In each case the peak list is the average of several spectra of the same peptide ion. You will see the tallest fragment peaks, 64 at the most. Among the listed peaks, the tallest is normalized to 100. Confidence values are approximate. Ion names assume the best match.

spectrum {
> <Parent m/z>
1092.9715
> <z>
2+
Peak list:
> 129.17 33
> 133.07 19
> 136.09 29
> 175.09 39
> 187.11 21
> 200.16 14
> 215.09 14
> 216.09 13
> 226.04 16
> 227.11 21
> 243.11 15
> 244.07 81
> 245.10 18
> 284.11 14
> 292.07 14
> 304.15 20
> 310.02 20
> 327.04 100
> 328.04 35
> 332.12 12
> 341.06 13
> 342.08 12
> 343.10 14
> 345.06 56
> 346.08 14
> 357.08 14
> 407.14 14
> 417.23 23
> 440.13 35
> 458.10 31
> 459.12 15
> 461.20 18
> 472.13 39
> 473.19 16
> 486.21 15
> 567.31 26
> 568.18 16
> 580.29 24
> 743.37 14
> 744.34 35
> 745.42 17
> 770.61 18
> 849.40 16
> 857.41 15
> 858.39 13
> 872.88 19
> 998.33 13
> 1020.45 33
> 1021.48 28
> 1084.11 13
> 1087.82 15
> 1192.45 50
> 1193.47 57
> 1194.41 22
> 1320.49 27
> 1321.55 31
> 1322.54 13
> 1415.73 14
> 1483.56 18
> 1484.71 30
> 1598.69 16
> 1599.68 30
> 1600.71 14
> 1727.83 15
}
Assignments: 327.04: b3-H2O, 244.07: b2, 1193.47: y9, 345.06: b3, 175.09: y1, 440.13: b4-H2O, 458.10: b4, 1321.55: y10, 1599.68: y12, 1484.71: y11, 136.09: Imm-Y, 1021.48: y7, 580.29: y4, 417.23: y3, 1194.41: y9+i, 227.11: b2-NH3, 304.15: y2, 226.04: b2-H2O, 1727.83: y13, 743.37: y5, 1600.71: y12+i, 1084.11: parent-H2O²⁺, 858.39: y6, 1322.54: y10+i
Candidate: DQTIQDYQGDYN(deam)YYLER
Confidence in the match: tentative
Other contenders: DQTIQDYQ(deam)GDYNYYLER [speculative]; DQTIQ(deam)DYQGDYNYYLER [speculative]
The doubt is over which residue is modified.

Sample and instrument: The origin of the sample is Zea mays. The spectra were recorded with HCD fragmentation. Low-resolution MS/MS; allow 0.5 m/z on fragment masses.